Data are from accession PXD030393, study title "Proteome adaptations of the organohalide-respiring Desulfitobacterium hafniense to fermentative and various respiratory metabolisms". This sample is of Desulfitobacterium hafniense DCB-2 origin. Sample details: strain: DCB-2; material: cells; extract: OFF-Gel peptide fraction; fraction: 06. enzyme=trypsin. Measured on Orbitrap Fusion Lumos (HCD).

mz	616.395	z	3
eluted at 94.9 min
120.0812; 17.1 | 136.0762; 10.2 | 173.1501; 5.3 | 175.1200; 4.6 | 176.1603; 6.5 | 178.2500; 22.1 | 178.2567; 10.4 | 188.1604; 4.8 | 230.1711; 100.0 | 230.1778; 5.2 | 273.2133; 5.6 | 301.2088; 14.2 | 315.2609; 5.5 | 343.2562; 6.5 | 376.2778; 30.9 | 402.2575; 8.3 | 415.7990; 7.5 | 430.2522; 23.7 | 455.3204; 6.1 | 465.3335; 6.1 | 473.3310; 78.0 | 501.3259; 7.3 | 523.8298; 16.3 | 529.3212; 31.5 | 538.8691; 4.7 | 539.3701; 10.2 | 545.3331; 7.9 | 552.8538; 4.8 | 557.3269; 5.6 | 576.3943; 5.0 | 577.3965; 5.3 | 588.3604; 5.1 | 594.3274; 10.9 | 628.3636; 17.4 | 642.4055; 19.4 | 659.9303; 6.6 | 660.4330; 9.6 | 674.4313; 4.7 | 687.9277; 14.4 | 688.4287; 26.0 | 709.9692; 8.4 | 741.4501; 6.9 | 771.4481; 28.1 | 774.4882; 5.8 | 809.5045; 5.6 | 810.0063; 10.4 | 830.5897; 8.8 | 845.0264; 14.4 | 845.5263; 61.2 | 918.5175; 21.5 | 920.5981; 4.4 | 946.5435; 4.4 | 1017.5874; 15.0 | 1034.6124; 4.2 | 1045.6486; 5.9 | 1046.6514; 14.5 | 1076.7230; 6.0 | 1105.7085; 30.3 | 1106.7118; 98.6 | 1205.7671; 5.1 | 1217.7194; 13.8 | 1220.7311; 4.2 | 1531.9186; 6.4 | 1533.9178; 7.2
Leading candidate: [+229.1629]-AEVLEFVK[+229.1629]PK[+229.1629]
ID confidence: very high, 99%
Next best: none close
Modifications: a TMT 6/10/11-plex tag on the N-terminus, a TMT 6/10/11-plex tag on K8 and a TMT 6/10/11-plex tag on K10
Elemental formula: C79[13C]12H150N15[15N]3O21
Backbone bonds with an ion: 9 of 9
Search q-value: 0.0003
From protein: Lipoprotein (Dhaf_1485, B8FP12)
Residues: 55-64
Species: Desulfitobacterium hafniense
Cleavage: one end was not made by the enzyme
Order taken from the database: none
Explained peaks: 230.1711 is cleaved tag | 473.3310 is y2 | 529.3212 is b3 | 376.2778 is y1 | 771.4481 is b5 | 430.2522 is b2 | 918.5175 is b6 | 642.4055 is b4 | 120.0812 is immonium F | 1017.5874 is b7 | 687.9277 is b8^2 | 301.2088 is b1 | 660.4330 is y7^2 isotope | 830.5897 is y3 | 402.2575 is a2 | 415.7990 is y3^2 | 501.3259 is a3 | 659.9303 is y7^2 | 465.3335 is y4^2 | 455.3204 is y2-H2O | 1076.7230 is y5 | 273.2133 is a1 | 1205.7671 is y6 | 538.8691 is y5^2